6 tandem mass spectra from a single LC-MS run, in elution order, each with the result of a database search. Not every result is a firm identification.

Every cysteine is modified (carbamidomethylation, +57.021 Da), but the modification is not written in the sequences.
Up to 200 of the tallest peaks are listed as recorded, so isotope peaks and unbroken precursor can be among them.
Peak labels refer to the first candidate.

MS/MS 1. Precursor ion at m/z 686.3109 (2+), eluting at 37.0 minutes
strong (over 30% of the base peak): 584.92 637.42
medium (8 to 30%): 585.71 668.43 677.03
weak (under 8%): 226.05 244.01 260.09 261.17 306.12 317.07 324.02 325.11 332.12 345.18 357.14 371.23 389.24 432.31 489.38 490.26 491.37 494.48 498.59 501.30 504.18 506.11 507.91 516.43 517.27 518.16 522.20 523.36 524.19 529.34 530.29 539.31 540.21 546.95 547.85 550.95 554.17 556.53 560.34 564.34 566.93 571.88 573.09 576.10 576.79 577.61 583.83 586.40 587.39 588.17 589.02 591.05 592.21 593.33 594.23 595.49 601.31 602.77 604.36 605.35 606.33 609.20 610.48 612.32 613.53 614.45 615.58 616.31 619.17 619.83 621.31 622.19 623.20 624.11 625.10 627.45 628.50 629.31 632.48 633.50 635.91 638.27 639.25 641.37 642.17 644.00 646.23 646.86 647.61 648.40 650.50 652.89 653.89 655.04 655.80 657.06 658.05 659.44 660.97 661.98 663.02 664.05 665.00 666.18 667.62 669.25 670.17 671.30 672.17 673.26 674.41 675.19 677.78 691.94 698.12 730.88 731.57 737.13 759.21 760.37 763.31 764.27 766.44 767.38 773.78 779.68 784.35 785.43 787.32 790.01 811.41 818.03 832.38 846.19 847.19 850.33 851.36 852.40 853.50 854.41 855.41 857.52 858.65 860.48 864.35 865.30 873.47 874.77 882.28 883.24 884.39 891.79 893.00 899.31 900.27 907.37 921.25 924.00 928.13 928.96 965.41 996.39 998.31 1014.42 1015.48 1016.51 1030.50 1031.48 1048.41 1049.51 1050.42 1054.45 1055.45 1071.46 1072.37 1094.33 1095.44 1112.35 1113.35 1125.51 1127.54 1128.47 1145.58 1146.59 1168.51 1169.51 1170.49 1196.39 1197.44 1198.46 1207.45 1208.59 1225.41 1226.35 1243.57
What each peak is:
  490.26 y4
  1048.41 y10
  324.02 b2 +RS[Phospho]
  882.28 b8
  637.42 precursor-H3PO4²⁺
  677.03 precursor-H2O²⁺
  491.37 y4+i
  883.24 b8+i
  1049.51 y10+i
First choice: RS[Phospho]PTSTGDTELK, 85%
Modified residues: phosphorylation on S2
Protein match: MAP/microtubule affinity-regulating kinase 4 (Mark4, Q8CIP4)
Residues: 437-448
Taxon: Mus musculus

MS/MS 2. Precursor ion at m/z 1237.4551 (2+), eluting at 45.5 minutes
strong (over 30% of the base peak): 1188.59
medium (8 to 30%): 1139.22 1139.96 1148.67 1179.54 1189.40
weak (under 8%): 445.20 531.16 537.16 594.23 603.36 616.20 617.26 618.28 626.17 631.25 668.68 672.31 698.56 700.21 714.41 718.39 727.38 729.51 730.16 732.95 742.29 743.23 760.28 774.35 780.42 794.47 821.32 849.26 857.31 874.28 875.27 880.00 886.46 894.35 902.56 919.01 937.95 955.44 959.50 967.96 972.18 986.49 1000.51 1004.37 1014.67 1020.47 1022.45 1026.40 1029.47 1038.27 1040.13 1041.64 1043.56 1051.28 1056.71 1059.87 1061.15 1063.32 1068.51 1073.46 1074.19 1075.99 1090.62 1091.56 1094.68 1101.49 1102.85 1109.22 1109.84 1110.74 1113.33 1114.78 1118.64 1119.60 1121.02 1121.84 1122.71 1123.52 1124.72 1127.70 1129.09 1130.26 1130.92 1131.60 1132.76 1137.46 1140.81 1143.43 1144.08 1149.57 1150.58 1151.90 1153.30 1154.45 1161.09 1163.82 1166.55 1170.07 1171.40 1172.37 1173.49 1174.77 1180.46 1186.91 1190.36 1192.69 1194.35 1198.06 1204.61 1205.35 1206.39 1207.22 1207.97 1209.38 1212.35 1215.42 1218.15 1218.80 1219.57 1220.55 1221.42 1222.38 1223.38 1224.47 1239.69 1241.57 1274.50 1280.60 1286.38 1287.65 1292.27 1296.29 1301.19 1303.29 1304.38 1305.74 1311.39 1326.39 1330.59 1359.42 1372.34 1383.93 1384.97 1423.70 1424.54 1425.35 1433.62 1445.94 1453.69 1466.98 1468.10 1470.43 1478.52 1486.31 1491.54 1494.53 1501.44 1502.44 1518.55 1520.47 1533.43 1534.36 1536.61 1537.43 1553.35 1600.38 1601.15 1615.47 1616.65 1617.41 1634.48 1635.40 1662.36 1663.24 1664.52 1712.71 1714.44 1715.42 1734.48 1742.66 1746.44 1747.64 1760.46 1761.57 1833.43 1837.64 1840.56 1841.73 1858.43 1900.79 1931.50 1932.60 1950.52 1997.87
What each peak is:
  1303.29 b10
  1205.35 b10-H3PO4
  1188.59 precursor-H3PO4²⁺
  1206.39 b10-H3PO4+i
  1304.38 b10+i
First choice: RIACDEEFS[Phospho]DS[Phospho]EDEGEGGRR, 90%
Modified residues: phosphorylation on S9 and phosphorylation on S11
Protein match: Histone deacetylase 2 (Hdac2, P70288)
Residues: 414-433
Taxon: Mus musculus

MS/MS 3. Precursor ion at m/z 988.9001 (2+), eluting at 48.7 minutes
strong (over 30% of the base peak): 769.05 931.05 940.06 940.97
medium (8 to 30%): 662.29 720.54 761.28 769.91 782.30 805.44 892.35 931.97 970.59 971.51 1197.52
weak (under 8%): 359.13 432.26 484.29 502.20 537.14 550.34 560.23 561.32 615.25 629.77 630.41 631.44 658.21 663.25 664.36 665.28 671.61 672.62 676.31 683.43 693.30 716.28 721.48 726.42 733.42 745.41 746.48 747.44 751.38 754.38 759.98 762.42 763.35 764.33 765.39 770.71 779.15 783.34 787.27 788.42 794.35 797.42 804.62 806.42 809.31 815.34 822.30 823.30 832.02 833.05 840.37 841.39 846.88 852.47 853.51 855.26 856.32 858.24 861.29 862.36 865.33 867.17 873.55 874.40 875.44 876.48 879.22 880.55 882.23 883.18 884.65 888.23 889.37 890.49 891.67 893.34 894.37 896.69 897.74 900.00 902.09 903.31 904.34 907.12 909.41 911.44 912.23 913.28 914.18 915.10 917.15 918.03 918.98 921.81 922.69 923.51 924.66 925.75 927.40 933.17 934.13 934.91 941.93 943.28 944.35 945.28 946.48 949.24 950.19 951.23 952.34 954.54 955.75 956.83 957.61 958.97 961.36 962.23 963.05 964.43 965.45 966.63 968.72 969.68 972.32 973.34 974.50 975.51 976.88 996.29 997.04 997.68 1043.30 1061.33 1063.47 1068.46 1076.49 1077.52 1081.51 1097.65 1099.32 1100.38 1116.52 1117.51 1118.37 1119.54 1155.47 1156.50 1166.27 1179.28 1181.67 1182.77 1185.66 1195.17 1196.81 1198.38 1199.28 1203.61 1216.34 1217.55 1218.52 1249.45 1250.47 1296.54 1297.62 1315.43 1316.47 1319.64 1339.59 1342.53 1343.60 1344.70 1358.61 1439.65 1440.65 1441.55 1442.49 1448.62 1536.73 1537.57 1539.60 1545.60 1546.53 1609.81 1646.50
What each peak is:
  432.26 y3 +CPR
  662.29 y5 +TE
  761.28 y6 +V
  890.49 y7 +E
  1116.52 y9 +EP
  1342.53 y11 +PE
  1439.65 y12 +P
  720.54 y12²⁺
  1536.73 y13 +P
  769.05 y13²⁺
  861.29 b8
  1315.43 b12
  1545.60 b14 +TE
  970.59 y8-NH3
  537.14 b6-H3PO4
  763.35 b8-H3PO4
  892.35 b9-H3PO4
  1217.55 b12-H3PO4
  940.06 precursor-H3PO4²⁺
  663.25 y5+i
  762.42 y6+i
  862.36 b8+i
  893.34 b9-H3PO4+i
  1117.51 y9+i
  1218.52 b12-H3PO4+i
  1316.47 b12+i
  1343.60 y11+i
  1537.57 y13+i
  1546.53 b14+i
First choice: SEGS[Phospho]PPPEEPEVTECPR, 85%; else S[Phospho]EGSPPPEEPEVTECPR, 10%
The fragments leave the site open.
Modified residues: phosphorylation on S4
Protein match: Signal-induced proliferation-associated 1-like protein 2 (Sipa1l2, Q80TE4)
Residues: 1403-1419
Taxon: Mus musculus

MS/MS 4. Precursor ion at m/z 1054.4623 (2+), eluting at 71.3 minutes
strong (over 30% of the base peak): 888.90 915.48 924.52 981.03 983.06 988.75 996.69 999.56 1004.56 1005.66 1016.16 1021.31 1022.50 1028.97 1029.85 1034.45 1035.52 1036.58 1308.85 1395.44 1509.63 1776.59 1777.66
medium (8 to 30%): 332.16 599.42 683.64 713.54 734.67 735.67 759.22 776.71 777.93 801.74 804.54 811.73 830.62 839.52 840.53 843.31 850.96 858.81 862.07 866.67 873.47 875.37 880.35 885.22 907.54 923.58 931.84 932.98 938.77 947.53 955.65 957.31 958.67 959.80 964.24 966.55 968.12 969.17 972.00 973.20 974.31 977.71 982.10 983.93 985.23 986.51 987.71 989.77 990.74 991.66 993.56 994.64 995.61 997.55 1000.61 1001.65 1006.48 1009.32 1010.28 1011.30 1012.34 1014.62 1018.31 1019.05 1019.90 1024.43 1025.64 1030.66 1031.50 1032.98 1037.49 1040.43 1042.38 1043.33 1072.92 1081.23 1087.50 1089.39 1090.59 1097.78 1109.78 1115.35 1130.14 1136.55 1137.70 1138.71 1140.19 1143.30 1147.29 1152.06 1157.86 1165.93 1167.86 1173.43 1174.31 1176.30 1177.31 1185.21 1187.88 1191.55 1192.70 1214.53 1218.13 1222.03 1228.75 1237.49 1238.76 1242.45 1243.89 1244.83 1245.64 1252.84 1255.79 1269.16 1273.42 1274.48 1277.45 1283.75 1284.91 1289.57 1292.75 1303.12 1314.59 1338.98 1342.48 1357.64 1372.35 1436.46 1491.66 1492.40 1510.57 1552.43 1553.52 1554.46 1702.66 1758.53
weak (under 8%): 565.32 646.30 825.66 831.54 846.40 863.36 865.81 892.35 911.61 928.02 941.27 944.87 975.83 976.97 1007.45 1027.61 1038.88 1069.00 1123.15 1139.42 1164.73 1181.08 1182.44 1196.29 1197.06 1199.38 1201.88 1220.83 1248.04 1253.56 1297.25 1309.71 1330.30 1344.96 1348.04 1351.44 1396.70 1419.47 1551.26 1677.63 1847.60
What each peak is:
  332.16 y3 +ALE
  599.42 y6 +PAV
  923.58 y9 +PIN
  1090.59 y10 +S[Phospho]
  1191.55 y11 +T
  846.40 b10
  1018.31 b12 +AT
  1185.21 b13 +S[Phospho]
  1395.44 b15 +PI
  1509.63 b16 +N
  1677.63 b18 +PA
  1776.59 b19 +V
  1847.60 b20 +A
  1164.73 y12-H3PO4
  1087.50 b13-H3PO4
  1005.66 precursor-H3PO4²⁺
  1192.70 y11+i
  1777.66 b19+i
First choice: EAAGGNDSSGATS[Phospho]PINPAVALE, 85%
Modified residues: phosphorylation on S13
Protein match: Neural cell adhesion molecule L1 (L1cam, P11627)
Residues: 1239-1260
Taxon: Mus musculus

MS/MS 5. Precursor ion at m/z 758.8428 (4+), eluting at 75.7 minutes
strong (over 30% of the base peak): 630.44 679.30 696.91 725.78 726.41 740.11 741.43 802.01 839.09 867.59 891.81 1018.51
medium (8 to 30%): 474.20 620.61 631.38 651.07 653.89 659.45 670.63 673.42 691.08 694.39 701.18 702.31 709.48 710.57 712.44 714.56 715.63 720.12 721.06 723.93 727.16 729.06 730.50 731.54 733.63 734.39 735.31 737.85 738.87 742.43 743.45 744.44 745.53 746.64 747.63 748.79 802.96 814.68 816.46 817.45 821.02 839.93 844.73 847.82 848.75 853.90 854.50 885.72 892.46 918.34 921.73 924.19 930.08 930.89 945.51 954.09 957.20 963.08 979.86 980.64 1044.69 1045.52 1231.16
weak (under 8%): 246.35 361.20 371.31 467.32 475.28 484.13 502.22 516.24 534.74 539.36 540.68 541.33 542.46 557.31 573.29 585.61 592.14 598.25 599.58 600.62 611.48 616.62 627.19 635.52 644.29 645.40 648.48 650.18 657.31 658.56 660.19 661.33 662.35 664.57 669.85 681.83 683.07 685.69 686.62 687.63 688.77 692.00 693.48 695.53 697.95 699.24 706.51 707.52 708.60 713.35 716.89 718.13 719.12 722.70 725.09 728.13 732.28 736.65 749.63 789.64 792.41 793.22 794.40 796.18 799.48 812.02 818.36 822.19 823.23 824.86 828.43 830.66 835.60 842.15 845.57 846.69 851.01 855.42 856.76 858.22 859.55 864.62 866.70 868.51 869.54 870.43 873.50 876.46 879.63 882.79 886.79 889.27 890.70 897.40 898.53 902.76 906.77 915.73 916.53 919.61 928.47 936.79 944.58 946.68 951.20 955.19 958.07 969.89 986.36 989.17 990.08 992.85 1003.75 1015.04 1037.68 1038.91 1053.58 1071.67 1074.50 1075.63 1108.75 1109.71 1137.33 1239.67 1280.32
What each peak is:
  361.20 y3 +DVK
  474.20 y4 +L
  573.29 y5 +V
  630.44 y6 +G
  816.46 y8 +GE
  945.51 y9 +E
  1074.50 y10 +E
  679.30 y13²⁺ +GPQ
  725.78 b13²⁺
  839.09 b15²⁺ +LL
  867.59 b16²⁺ +G
  979.86 b18²⁺ +PQ
  1044.69 b19²⁺ +E
  696.91 b19³⁺
  740.11 b20³⁺ +E
  802.01 b22³⁺ +GE
  891.81 b25³⁺ +GVL
  741.43 y7-H2O
  475.28 y4+i
  631.38 y6+i
  742.43 y7-H2O+i
  817.45 y8+i
  946.68 y9+i
  1075.63 y10+i
First choice: DSHS[Phospho]PEGSTATYHLLGPQEEGEGVLDVK, 35%; else DSHSPEGS[Phospho]TATYHLLGPQEEGEGVLDVK, 35%; else DSHSPEGST[Phospho]ATYHLLGPQEEGEGVLDVK, 10%; else DS[Phospho]HSPEGSTATYHLLGPQEEGEGVLDVK, 5%
The fragments leave the site open.
Protein match: Peroxisomal membrane protein PEX14 (Pex14, Q9R0A0)
Residues: 279-306
Taxon: Mus musculus

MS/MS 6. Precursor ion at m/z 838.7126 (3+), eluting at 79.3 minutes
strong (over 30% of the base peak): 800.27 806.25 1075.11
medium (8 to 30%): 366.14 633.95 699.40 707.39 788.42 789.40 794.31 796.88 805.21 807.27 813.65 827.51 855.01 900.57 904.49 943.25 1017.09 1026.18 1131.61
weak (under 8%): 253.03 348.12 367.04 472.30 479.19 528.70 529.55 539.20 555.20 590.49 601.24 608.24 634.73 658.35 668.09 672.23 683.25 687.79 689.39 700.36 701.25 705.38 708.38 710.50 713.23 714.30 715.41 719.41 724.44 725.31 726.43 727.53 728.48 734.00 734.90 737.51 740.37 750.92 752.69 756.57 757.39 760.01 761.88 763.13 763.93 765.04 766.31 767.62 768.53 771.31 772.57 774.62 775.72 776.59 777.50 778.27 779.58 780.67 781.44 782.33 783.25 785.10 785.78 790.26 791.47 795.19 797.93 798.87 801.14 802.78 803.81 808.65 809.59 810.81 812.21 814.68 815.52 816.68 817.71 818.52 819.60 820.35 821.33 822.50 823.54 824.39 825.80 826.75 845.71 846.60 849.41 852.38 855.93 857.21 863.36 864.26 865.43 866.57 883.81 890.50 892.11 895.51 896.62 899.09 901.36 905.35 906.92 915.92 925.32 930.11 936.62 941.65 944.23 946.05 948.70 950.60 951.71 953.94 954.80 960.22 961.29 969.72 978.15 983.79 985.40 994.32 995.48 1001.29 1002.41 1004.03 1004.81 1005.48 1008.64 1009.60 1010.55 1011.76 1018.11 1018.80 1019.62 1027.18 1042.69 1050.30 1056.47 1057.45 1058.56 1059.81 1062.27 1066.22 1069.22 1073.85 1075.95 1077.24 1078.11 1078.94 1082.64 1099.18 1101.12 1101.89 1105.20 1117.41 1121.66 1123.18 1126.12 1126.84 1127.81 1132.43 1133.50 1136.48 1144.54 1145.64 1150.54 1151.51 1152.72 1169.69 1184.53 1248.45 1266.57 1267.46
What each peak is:
  771.31 y6
  943.25 y8 +GD
  1056.47 y9 +I
  1266.57 y11 +PL
  699.40 y12²⁺ +M
  855.01 y15²⁺ +GSS[Phospho]
  904.49 y16²⁺ +V
  1075.11 y19²⁺ +IEV
  1131.61 y20²⁺ +I
  800.27 y21³⁺ +H
  253.03 b2 +DH
  366.14 b3 +I
  479.19 b4 +I
  608.24 b5 +E
  707.39 b6 +V
  1117.41 b10
  1026.18 y19-H3PO4²⁺
  788.42 b7-H2O
  633.95 y11²⁺ or y5
  367.04 b3+i
  708.38 b6+i
  944.23 y8+i
  1267.46 y11+i
First choice: DHIIEVVGSS[Phospho]MPLIGDHQDEDK, 55%; else DHIIEVVGS[Phospho]SMPLIGDHQDEDK, 45%
The fragments leave the site open.
Protein match: Synapsin-1 (Syn1, O88935)
Residues: 382-403
Taxon: Mus musculus

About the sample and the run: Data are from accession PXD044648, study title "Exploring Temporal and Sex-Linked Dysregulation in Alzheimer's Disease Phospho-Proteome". The biological material was derived from Mus musculus. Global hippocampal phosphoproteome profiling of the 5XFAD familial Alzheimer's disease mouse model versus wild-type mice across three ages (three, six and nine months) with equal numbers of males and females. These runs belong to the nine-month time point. Sample conditions: material: hippocampus; time: 9 months of age; extract: TiO2-enriched phosphopeptides. The proteins had been digested by trypsin. Instrument: LTQ Orbitrap Elite, CID. Low-resolution MS/MS; allow 0.5 m/z on fragment masses.